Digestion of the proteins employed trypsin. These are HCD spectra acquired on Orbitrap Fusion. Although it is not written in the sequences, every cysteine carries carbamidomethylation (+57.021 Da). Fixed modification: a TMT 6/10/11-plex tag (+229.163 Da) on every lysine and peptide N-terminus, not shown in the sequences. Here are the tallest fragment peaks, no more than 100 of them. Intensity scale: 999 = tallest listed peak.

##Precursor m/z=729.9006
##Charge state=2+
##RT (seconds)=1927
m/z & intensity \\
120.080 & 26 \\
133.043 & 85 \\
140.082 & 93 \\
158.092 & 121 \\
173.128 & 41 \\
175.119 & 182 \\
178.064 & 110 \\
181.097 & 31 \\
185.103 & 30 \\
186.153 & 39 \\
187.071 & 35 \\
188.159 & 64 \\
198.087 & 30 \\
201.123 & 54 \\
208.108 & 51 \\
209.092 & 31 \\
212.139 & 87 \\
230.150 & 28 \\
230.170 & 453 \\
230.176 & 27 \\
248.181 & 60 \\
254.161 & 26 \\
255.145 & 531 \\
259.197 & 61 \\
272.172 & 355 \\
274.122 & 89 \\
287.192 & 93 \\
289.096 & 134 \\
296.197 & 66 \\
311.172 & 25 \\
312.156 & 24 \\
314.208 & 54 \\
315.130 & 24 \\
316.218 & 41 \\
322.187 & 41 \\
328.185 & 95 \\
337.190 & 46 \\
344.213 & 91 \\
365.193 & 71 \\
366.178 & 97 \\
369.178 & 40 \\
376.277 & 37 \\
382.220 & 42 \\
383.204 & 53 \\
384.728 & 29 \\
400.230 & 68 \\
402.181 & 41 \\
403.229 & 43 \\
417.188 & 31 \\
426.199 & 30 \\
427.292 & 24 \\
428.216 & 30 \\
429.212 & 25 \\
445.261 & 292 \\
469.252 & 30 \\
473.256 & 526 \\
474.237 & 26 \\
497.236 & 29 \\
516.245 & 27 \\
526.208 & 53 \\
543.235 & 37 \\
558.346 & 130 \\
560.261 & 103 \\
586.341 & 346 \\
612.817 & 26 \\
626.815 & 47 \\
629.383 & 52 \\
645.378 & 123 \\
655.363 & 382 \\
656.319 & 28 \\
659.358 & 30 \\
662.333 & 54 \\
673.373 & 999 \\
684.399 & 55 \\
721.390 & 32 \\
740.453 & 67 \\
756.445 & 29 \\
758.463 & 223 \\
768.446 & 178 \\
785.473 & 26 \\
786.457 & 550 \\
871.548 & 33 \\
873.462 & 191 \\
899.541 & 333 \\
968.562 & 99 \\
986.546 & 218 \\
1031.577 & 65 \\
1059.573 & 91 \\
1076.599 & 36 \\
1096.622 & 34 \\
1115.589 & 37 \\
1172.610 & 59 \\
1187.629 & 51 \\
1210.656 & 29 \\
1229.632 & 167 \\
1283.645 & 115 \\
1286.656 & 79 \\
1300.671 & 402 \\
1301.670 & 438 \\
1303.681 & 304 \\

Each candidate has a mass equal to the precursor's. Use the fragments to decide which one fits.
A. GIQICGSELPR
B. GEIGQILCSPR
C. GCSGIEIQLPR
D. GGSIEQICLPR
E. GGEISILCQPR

E fits best.

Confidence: almost certain
Matched peaks: 133.04 = immonium C(cam); 158.09 = y1-NH3; 173.13 = int. IS-CO; 175.12 = y1; 187.07 = int. GE; 201.12 = int. IS; 230.17 = intact tag; 254.16 = y2-H2O; 255.15 = y2-NH3; 259.20 = a1; 272.17 = y2; 274.12 = int. LC; 287.19 = b1; 289.10 = int. CQ; 296.20 = int. ISI-H2O; 314.21 = int. ISI; 316.22 = a2; 344.21 = b2; 382.22 = y3-H2O; 383.20 = y3-NH3; 400.23 = y3; 402.18 = int. LCQ; 427.29 = int. ISIL; 445.26 = a3; 473.26 = b3; 474.24 = int. SILC; 543.24 = y4-NH3; 558.35 = a4; 560.26 = y4; 586.34 = b4; 645.38 = a5; 655.36 = b5-H2O; 656.32 = y5-NH3; 673.37 = b5; 721.39 = p-NH3(2+); 758.46 = a6; 768.45 = b6-H2O; 786.46 = b6; 871.55 = a7; 873.46 = y7; 899.54 = b7; 986.55 = y8; 1031.58 = a8; 1059.57 = b8; 1115.59 = y9; 1172.61 = y10; 1187.63 = b9